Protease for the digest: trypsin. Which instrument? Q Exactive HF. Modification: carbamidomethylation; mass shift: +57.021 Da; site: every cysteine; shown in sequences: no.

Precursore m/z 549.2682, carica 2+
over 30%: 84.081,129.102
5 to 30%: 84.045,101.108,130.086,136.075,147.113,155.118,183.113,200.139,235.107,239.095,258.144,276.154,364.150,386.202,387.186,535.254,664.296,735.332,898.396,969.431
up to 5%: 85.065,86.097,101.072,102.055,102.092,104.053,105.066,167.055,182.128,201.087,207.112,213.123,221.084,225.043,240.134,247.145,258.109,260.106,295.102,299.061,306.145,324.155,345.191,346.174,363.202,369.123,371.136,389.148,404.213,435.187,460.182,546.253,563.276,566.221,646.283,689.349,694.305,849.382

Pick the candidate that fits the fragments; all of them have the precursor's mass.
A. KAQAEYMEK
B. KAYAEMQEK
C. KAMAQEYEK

B
b and y ions that find a matching peak: 6 for A, 11 for B and 5 for C.

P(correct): 0.99
Matched peaks: y1 at 147.113, y2 at 276.154, y3 at 404.213, y4 at 535.254, y5 at 664.296, y6 at 735.332, y7 at 898.396, y8 at 969.431, b2 at 200.139, b3 at 363.202, b5 at 563.276, y1-18 at 129.102, y1-17 at 130.086, y2-18 at 258.144, y3-18 at 386.202, y3-17 at 387.186, y5-18 at 646.283, b2-18 at 182.128, b2-17 at 183.113, b3-18 at 345.191, b3-17 at 346.174, b5-17 at 546.253, a1 at 101.108, internal AYA at 306.145, internal YAE at 364.150, internal EMQ-18 at 371.136, internal EMQ at 389.148, internal AYAE at 435.187, internal AEMQ at 460.182, immonium E-18 at 84.045, immonium K-17 at 84.081, immonium Q at 101.072, immonium E at 102.055, immonium M at 104.053, immonium Y at 136.075